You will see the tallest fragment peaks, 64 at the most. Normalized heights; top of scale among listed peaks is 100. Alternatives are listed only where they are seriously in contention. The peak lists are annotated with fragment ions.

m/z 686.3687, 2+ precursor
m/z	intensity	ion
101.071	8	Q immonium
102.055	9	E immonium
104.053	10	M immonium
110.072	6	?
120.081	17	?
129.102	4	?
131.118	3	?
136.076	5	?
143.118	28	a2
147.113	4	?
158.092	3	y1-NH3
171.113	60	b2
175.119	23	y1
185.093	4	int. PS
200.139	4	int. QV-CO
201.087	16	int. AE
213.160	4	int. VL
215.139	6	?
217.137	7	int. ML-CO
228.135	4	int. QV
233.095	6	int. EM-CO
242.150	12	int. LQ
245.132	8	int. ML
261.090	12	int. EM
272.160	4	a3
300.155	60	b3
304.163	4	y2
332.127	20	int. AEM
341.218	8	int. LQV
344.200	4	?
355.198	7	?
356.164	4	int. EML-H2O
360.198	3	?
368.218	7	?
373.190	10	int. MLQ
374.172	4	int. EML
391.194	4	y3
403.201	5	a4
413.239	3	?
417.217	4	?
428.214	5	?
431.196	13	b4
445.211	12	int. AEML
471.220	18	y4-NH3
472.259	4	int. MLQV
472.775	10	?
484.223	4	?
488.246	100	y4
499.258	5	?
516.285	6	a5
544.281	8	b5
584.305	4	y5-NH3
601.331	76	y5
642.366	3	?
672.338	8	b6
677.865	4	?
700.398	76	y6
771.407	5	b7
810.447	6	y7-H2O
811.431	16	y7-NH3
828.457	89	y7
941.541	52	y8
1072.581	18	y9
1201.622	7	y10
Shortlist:
1. VAEMLQVLPSER, near certain, 99%
Modified residues: none | Chemical formula: C59H102N16O19S | Intensity explained: 89% | Source protein: SEC14-like protein 2 (sec14l7, A0A8C4DZT9) | Organism: Dicentrarchus labrax | Observed mass: 1370.723 Da | Order not shown by the fragments: V1-A2

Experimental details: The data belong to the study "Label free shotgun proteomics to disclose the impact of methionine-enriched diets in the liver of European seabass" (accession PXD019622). Sample species: Dicentrarchus labrax. Recorded for this sample: material: liver; time: 85 days of feeding. The peptides come from proteins digested with trypsin. Run on Q Exactive.